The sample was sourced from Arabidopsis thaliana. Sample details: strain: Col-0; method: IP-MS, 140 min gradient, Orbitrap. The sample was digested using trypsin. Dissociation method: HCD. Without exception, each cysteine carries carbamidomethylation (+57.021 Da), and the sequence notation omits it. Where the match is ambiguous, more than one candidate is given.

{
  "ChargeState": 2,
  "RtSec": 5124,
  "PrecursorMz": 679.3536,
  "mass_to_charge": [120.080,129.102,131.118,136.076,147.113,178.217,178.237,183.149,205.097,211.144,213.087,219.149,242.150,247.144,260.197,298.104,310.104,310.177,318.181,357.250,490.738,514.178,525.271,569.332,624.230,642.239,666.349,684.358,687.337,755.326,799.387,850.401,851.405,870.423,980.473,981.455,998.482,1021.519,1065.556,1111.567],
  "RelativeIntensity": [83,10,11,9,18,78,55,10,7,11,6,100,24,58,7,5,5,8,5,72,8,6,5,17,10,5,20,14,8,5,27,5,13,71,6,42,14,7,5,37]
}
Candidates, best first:
1. FVLQADS[Formyl]PDPLK (prob. 90%)
Precursor error: +0.1 ppm
What each peak is: 120.080 (imm. F) | 129.102 (y1-H2O) | 147.113 (y1) | 183.149 (int PL-CO) | 211.144 (int PL) | 213.087 (int S[Formyl]P) | 219.149 (a2) | 242.150 (int LQ) | 247.144 (b2) | 260.197 (y2) | 357.250 (y3) | 490.738 (y9-H2O²⁺) | 569.332 (y5) | 666.349 (y6-H2O) | 684.358 (y6) | 799.387 (y7) | 870.423 (y8) | 980.473 (y9-H2O) | 981.455 (y9-NH3) | 998.482 (y9) | 1111.567 (y10)